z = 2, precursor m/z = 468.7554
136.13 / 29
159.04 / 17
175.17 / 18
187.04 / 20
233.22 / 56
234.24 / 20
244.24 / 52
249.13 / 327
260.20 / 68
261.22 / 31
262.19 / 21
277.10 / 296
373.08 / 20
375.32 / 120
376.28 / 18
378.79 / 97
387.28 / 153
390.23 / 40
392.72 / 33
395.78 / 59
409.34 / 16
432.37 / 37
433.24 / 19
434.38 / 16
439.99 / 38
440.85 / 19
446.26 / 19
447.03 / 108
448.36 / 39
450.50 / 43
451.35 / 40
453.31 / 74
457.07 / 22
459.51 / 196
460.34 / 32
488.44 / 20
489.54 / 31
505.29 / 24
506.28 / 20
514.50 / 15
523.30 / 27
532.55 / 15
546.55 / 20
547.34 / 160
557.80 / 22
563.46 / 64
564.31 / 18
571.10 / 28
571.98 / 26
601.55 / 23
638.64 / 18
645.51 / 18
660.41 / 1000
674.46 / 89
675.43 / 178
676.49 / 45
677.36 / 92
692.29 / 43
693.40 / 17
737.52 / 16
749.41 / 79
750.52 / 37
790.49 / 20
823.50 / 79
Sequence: LYIDGDIK, 0.99
Calculated monoisotopic mass: 935.4964 Da
Bonds covered: 7 of 7
Neutral mass: 935.496 Da
Residues whose order the peaks leave open: none
Annotation:
  660.41 y6+
  249.13 a2+
  277.10 b2+
  459.51 p-H2O++
  547.34 y5+
  375.32 y3+
  677.36 b6+
  823.50 y7+
  260.20 y2+
  390.23 b3+
  432.37 y4+
  136.13 immonium Y
  505.29 b4+
  790.49 b7+
  376.28 y3+ M+1

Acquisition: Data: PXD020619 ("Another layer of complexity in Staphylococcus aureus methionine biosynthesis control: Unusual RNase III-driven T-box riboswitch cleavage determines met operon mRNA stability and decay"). Sample origin: Staphylococcus aureus subsp. aureus str. Newman. The sample: strain: Newman; material: cells; medium: chemically defined medium without methionine; treatment: methionine addition after methionine deprivation; dose: 10 mM methionine; time: 60 min after methionine addition; method: Orbitrap Elite, label-free. For digestion, trypsin was used. MS2 fragmentation method: CID. MS2 resolution: low (0.5 m/z tolerance).